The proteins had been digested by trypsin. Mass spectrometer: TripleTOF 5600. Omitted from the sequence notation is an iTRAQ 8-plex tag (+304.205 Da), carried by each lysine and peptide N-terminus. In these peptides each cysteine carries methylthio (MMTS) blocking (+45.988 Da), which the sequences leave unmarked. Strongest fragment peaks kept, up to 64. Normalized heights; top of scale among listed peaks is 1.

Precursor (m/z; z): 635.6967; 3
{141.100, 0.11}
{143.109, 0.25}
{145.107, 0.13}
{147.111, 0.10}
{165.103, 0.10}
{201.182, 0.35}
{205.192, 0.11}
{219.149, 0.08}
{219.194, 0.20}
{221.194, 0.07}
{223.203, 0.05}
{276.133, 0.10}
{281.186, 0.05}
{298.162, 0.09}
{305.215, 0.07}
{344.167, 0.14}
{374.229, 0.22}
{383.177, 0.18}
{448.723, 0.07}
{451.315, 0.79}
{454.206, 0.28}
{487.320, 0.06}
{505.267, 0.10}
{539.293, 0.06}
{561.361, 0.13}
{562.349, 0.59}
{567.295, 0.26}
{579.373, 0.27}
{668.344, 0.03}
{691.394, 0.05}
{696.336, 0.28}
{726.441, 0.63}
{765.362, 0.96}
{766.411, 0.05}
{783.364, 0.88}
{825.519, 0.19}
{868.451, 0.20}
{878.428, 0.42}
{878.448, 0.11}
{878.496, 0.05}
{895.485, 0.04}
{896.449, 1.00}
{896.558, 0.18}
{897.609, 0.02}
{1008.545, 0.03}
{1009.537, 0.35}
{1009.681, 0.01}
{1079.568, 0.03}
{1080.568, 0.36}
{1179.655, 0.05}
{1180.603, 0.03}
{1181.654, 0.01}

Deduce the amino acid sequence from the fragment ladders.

The precursor m/z of 635.6967 at charge 3+ translates to a neutral mass of 1904.068 Da.

Reading from the C-terminal end, the y series starts at water plus a proton (19.018):
y1 451.315: +432.297 = K(+304.21)
y2 579.373: +128.058 = Q
y3 726.441: +147.068 = F
y4 825.519: +99.078 = V
y5 896.558: +71.039 = A
From the final y ion to the whole peptide (MH+): 1008.52 = a gap that this step does not resolve

b ions read from the N-terminal end; the starting point is a proton (1.007):
b1 454.206: +453.199 = C(+45.99) with the terminal +304.21
b2 567.295: +113.089 = L/I
b3 696.336: +129.041 = E
b4 783.364: +87.028 = S
b5 896.449: +113.085 = L/I
b6 1009.537: +113.088 = L/I
b7 1080.568: +71.031 = A
b8 1179.655: +99.087 = V
From the final b ion to the full peptide (MH+, water subtracted): 707.41 = a gap that this step does not resolve

Peptide: CIESLIAVFQK | calculated mass: 1904.072 Da. Telling L from I takes more than these masses.

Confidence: very high
Fragment assignments: {"276.13": "internal FQ", "451.32": "y(1)", "454.21": "b(1)", "539.29": "a(2)", "561.36": "y(2)-H2O", "562.35": "y(2)-NH3", "567.30": "b(2)", "579.37": "y(2)", "668.34": "a(3)", "696.34": "b(3)", "726.44": "y(3)", "765.36": "b(4)-H2O", "783.36": "b(4)", "825.52": "y(4)", "868.45": "a(5)", "878.45": "b(5)-H2O", "896.45": "b(5)", "896.56": "y(5)", "1009.54": "b(6)", "1080.57": "b(7)", "1179.66": "b(8)"}